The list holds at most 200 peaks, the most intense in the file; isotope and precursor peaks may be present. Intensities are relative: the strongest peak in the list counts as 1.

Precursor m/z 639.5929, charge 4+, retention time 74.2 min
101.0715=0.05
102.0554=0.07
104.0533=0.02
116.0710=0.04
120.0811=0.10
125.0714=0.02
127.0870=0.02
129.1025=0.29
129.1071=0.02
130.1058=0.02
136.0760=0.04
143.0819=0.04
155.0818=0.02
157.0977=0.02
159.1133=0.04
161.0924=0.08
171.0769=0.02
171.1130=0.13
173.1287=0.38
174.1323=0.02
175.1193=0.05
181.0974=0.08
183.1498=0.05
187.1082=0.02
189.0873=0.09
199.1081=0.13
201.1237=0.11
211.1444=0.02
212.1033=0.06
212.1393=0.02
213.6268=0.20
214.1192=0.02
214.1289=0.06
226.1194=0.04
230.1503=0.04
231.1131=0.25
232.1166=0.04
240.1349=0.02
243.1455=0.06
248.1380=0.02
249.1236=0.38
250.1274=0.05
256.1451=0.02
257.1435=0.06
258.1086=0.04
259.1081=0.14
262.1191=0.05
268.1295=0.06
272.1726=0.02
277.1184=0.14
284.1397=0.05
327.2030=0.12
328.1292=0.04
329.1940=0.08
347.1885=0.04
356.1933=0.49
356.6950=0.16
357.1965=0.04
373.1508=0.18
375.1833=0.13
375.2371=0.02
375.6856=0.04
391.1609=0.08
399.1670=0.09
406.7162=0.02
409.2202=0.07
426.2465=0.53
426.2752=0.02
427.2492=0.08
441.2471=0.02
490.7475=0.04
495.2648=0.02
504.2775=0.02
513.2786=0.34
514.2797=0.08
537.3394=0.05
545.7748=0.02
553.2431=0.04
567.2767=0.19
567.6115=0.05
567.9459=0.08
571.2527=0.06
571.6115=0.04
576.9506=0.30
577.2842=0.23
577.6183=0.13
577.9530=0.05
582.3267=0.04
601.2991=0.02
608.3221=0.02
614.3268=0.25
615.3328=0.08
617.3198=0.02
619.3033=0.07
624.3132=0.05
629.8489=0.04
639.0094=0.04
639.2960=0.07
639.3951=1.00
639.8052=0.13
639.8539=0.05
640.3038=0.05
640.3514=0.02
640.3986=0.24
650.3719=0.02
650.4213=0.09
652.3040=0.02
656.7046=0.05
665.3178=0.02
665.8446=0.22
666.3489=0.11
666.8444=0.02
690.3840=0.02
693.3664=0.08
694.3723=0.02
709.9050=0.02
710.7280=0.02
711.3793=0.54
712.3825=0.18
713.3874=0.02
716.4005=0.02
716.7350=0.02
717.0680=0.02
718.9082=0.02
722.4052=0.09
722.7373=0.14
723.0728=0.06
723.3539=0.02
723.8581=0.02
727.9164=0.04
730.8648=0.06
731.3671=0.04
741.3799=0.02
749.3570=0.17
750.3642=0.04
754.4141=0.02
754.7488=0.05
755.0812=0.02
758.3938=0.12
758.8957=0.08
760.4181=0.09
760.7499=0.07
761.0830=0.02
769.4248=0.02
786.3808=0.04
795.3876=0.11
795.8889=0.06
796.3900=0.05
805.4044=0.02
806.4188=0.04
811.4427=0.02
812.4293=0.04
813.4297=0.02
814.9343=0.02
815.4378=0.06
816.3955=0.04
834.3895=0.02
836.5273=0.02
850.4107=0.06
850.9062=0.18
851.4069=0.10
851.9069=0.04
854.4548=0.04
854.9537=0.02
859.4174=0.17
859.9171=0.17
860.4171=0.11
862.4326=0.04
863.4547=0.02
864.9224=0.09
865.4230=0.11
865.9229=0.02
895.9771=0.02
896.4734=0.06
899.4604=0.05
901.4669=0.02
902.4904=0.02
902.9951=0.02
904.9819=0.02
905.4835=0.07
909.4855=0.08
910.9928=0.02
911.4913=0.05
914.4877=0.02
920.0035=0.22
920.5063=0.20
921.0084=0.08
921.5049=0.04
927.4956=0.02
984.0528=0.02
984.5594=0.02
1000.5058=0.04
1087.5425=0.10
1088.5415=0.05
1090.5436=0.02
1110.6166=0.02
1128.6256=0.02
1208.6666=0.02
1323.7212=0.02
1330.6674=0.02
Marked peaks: 175.1193 [y1] | 272.1726 [y2] | 329.1940 [y3] | 426.2465 [y4] | 213.6268 [y4^2+] | 513.2786 [y5] | 257.1435 [y5^2+] | 614.3268 [y6] | 711.3793 [y7] | 356.1933 [y7^2+] | 812.4293 [y8] | 406.7162 [y8^2+] | 899.4604 [y9] | 1000.5058 [y10] | 1087.5425 [y11] | 608.3221 [y12^2+] | 758.3938 [y15^2+] | 814.9343 [y16^2+] | 920.0035 [y18^2+] | 984.0528 [y19^2+] | 722.4052 [y21^3+] | 760.4181 [y22^3+] | 277.1184 [b2] | 391.1609 [b3] | 927.4956 [b8] | 409.2202 [y4-NH3] | 495.2648 [y5-H2O] | 248.1380 [y5-H2O^2+] | 693.3664 [y7-H2O] | 347.1885 [y7-H2O^2+] | 806.4188 [y16-NH3^2+] | 910.9928 [y18-H2O^2+] | 911.4913 [y18-NH3^2+] | 259.1081 [b2-H2O] | 373.1508 [b3-H2O] | 571.2527 [b5-H2O] | 909.4855 [b8-H2O] | 1208.6666 [b11-H2O] | 769.4248 [b14-H2O^2+] | 914.4877 [b17-NH3^2+] | 102.0554 [a1] | 249.1236 [a2] | 127.0870 [PG-CO internal] | 155.0818 [PG internal] | 159.1133 [SV-CO internal] | 161.0924 [ST-CO internal] | 171.0769 [ST-H2O internal] | 171.1130 [PT-CO internal] | 173.1287 [LS-CO internal] | 181.0974 [PT-H2O internal] | 183.1498 [PL-CO internal] | 187.1082 [SV internal] | 189.0873 [ST internal] | 199.1081 [PT internal] | 201.1237 [LS internal] | 211.1444 [PL internal] | 212.1033 [NP internal] | 212.1393 [TK-H2O internal] | 214.1192 [VN internal] | 230.1503 [TK internal] | 243.1455 [NK internal] | 262.1191 [FN internal] | 327.2030 [PTK internal] | 441.2471 [NPTK internal] | 537.3394 [PTKPL internal] | 650.4213 [PTKPLL internal] | 120.0811 [imm(F)] | 174.1323 [LS-CO internal iso1] | 214.1289 [y4^2+ iso1] | 250.1274 [a2 iso1] | 356.6950 [y7^2+ iso1] | 357.1965 [y7^2+ iso2] | 427.2492 [y4 iso1] | 514.2797 [y5 iso1] | 615.3328 [y6 iso1] | 694.3723 [y7-H2O iso1] | 712.3825 [y7 iso1] | 713.3874 [y7 iso2] | 722.7373 [y21^3+ iso1] | 723.0728 [y21^3+ iso2] | 758.8957 [y15^2+ iso1] | 760.7499 [y22^3+ iso1] | 761.0830 [y22^3+ iso2] | 813.4297 [y8 iso1] | 920.5063 [y18^2+ iso1] | 921.0084 [y18^2+ iso2] | 921.5049 [y18^2+ iso3] | 984.5594 [y19^2+ iso1] | 1088.5415 [y11 iso1]
Peptide: EFNPTKPLLSVNKSTSTPTSPGPR
Confidence in the match: 99%
Formula: C112H183N31O37 | Precursor error: +1.3 ppm | Bond coverage: 18 of 23 | Order not shown by the fragments: E1-F2, P4-T5, P7-L8, S10-N12

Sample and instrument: Species: Homo sapiens. The study develops serial RNA interactome capture (serIC), repeated oligo-dT purification of UV-crosslinked poly(A) RNA-protein complexes, and applies it to nuclei of proliferating K562 cells to define the nuclear RNA-binding proteome. UV-crosslinked samples are compared with non-crosslinked controls across several replicate experiments. Whole proteomes of nuclear and cytoplasmic fractions are also measured for protein abundance. Sample details: strain: K562; material: cytoplasmic fraction; extract: total protein; method: nanoLC-MS/MS Q Exactive Plus, data-dependent. Enzyme: trypsin. The spectra were recorded with HCD fragmentation.